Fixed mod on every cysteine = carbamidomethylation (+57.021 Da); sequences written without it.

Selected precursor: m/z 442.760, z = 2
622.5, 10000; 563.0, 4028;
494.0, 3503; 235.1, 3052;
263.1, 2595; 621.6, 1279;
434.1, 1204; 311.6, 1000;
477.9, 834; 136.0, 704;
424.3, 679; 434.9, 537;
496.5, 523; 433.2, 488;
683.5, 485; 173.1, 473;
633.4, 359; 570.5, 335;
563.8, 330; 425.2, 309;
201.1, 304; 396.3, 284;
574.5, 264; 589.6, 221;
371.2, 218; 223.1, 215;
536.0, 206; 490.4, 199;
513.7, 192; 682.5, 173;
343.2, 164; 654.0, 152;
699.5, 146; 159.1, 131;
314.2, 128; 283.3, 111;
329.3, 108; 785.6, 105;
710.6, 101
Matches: unidentified
Measured neutral mass: 883.505 Da

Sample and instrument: The sample is from Staphylococcus aureus subsp. aureus str. Newman. Sample conditions: strain: Newman; material: cells; medium: chemically defined medium without methionine; treatment: methionine addition after methionine deprivation; dose: 10 mM methionine. Digestion was done with trypsin. Fragment masses are of low resolution, good to about 0.5 m/z.